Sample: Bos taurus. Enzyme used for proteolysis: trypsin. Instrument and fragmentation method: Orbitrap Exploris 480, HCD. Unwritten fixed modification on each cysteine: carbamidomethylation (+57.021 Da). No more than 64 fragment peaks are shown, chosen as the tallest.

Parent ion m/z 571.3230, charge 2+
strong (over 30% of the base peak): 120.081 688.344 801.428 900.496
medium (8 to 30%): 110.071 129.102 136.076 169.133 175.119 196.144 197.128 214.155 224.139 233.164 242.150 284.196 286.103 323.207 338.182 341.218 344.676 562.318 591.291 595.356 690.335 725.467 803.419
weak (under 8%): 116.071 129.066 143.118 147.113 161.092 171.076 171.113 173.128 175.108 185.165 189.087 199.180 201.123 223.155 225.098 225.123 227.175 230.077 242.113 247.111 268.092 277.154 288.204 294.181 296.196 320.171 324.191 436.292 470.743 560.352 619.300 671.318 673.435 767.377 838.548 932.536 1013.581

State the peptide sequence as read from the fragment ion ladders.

Precursor m/z 571.3230, charge 2+, neutral mass 1140.631 Da.

y ladder as read from the C-terminus, with water plus a proton (19.018) as the base:
y1 175.119: +156.101 = R
y ion 591.291: +416.172 = an unread stretch
y ion 688.344: +97.053 = P
y ion 801.428: +113.084 = L/I
y ion 900.496: +99.068 = V
y ion 1013.581: +113.085 = L/I
Whole peptide (MH+) minus the last y ion: 128.06 = Q

The b series goes from the N-terminus, and its starting value is a proton (1.007):
b2 242.150: +241.143 = tentatively L/I + Q, order unknown
b3 341.218: +99.068 = V

Partial sequence: QLVLP<416.172>R. L is written for L/I.

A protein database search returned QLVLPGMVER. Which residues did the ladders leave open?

GMVE weighs 416.173, for the gap of 416.172.
Its calculated mass is 1140.633 Da, and the precursor gives 1140.631.

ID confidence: secure
Labelled peaks: y1 175.119, a2 214.155, b2-H2O 224.139, b2-NH3 225.123, b2 242.150, b3-H2O 323.207, b3-NH3 324.191, b3 341.218, y6^2 344.676, b4-H2O 436.292, prec-H2O^2 562.318, y5 591.291, y6-NH3 671.318, y6 688.344, y7 801.428, y8 900.496, y9 1013.581